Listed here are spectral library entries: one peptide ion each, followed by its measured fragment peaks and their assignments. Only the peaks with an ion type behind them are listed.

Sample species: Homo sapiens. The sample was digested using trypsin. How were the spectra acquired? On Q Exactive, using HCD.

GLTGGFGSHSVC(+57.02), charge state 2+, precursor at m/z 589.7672
86.097;41.9 (immonium L/I)
110.072;5.9 (immonium H)
120.081;13.0 (immonium F)
131.082;8.3 (internal-TG-CO)
133.042;9.3 (immonium C(cam))
143.118;100.0 (a2)
159.076;16.6 (internal-TG)
171.113;49.7 (b2)
179.048;78.3 (y1)
215.138;4.9 (internal-LT)
216.098;12.2 (internal-TGG)
225.099;2.7 (internal-SH)
254.151;5.3 (b3-H2O)
272.160;16.0 (b3)
278.116;4.7 (y2)
282.119;2.6 (internal-GSH)
311.171;9.8 (b4-H2O)
368.194;2.7 (b5-H2O)
369.152;4.3 (internal-GSHS)
442.206;8.6 (b10-H2O^2+)
495.707;6.8 (y10-H2O^2+)
502.206;12.9 (y4)
504.711;8.3 (y10^2+)
580.758;10.9 (parent-H2O^2+)
646.260;31.4 (y6)
793.328;16.9 (y7)
850.350;24.6 (y8)
907.373;40.0 (y9)
1008.419;27.2 (y10)
Certainty: 0.99

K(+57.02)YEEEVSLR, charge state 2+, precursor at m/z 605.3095
84.045;18.8 (immonium E-H2O)
86.097;100.0 (immonium L/I)
102.055;18.7 (immonium E)
112.087;3.6 (immonium R-NH3)
136.075;20.4 (immonium Y)
175.119;58.1 (y1)
596.791;10.3 (parent-NH3^2+)
603.344;5.9 (y5)
732.391;11.8 (y6)
861.429;35.8 (y7)
1024.491;35.5 (y8)
Certainty: 0.85
Not ruled out: (+57.02)-KYEEEVSLR, probability 0.05

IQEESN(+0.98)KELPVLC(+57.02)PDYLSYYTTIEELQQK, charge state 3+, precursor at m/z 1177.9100
242.149;52.5 (b2)
258.108;11.8 (internal-QE)
258.145;12.3 (y2-NH3)
274.121;10.7 (internal-LC(+57.02))
371.194;23.8 (b3)
376.149;52.7 (internal-PDY)
385.220;13.2 (y3-H2O)
386.204;13.8 (y3-NH3)
403.231;12.4 (y3)
470.247;13.8 (internal-PVLC(+57.02))
489.234;20.4 (internal-PDYL)
500.235;9.3 (b4)
516.315;33.9 (y4)
536.180;9.2 (internal-C(+57.02)PDY)
645.359;28.8 (y5)
774.402;60.9 (y6)
887.488;35.3 (y7)
959.444;31.5 (b8)
988.536;56.4 (y8)
995.990;12.1 (y16^2+)
1050.499;11.8 (b18-NH3^2+)
1072.525;60.4 (b9)
1089.580;77.1 (y9)
1173.555;11.7 (y19-NH3^2+)
1230.608;10.5 (y20^2+)
1252.645;100.0 (y10)
1268.633;49.6 (b11)
1381.715;46.8 (b12)
1415.711;66.2 (y11)
1485.721;10.0 (y12-NH3)
1502.744;87.5 (y12)
1503.742;92.6 (y12 iso1)
1541.765;59.8 (b13)
1615.815;28.1 (y13)
1990.979;47.4 (y16)
Certainty: 0.95

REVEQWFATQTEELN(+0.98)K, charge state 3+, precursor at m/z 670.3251
147.113;14.0 (y1)
159.092;92.8 (immonium W)
173.091;5.6 (internal-AT)
201.124;6.8 (internal-EV-CO)
229.118;5.0 (internal-EV)
230.113;12.6 (internal-TQ)
231.097;5.9 (internal-TE)
245.113;5.0 (y2-NH3)
262.139;44.9 (y2)
357.221;5.9 (a3)
360.138;7.2 (internal-TEE)
375.224;16.1 (y3)
385.218;8.9 (b3)
414.704;10.7 (b6^2+)
473.226;7.8 (y8-H2O^2+)
486.260;6.1 (y4-H2O)
504.267;11.2 (y4)
514.263;24.8 (b4)
574.282;4.7 (b9^2+)
614.329;7.4 (a5)
633.309;10.3 (y5)
642.321;100.0 (b5)
734.356;32.4 (y6)
800.404;23.7 (a6)
828.399;91.1 (b6)
845.392;11.8 (y7-NH3)
862.415;14.8 (y7)
945.456;5.7 (y8-H2O)
947.473;12.6 (a7)
963.462;26.5 (y8)
975.468;22.9 (b7)
1016.491;15.5 (y9-H2O)
1018.508;10.4 (a8)
1034.501;39.2 (y9)
1046.506;19.7 (b8)
1147.554;4.9 (b9)
1163.557;5.2 (y10-H2O)
1181.572;11.1 (y10)
Certainty: 0.99